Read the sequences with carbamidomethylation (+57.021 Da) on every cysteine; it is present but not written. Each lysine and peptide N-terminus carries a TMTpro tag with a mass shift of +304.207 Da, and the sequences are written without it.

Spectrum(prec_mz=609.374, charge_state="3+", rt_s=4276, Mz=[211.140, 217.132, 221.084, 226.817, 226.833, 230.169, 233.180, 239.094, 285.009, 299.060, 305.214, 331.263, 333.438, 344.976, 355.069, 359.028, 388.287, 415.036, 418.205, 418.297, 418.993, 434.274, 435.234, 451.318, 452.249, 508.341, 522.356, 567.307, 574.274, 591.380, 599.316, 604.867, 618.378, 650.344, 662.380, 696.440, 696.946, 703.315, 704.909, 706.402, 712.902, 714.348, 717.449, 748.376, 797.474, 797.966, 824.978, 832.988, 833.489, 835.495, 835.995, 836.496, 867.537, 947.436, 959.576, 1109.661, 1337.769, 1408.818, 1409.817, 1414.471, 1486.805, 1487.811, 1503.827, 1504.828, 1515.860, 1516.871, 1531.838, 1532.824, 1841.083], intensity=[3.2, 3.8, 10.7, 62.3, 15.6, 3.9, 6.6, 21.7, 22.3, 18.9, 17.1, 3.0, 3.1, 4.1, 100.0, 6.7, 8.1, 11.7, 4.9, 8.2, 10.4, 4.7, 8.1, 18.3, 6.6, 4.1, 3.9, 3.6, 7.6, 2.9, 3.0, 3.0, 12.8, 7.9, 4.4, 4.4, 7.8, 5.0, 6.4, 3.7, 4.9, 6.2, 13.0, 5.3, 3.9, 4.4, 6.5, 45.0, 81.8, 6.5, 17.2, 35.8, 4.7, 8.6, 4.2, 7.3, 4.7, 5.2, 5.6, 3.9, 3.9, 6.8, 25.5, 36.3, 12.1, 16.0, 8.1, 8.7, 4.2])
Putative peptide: LAEVLEKPYR (good)
Explained intensity: 13%
Protein: Amidophosphoribosyltransferase (purF, Q6MIY5)
Protein's organism: Bdellovibrio bacteriovorus
Marked peaks:
whole tag: 305.214
b4: 717.449
b3: 618.378
b1: 418.297
y3: 435.234
y6: 1109.661
y9(2+): 704.909
y9 iso1: 1409.817
y9: 1408.818
y3-NH3: 418.205
y8: 1337.769
y4: 867.537
y4(2+): 434.274
b7(2+): 696.440
b6: 959.576
y7(2+): 604.867

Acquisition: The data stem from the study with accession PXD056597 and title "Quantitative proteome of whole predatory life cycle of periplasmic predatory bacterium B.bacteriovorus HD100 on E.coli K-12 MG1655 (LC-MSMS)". The sample under study is from Bdellovibrio bacteriovorus HD100. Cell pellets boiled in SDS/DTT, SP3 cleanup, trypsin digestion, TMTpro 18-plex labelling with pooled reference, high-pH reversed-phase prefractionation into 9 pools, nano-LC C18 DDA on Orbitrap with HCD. Sample details: strain: HD100 and K-12 MG1655; material: cell pellet; genotype: wild type; medium: Ca/HEPES buffer. Peptides were generated by digestion with trypsin. Analysis was carried out on Orbitrap Fusion Lumos.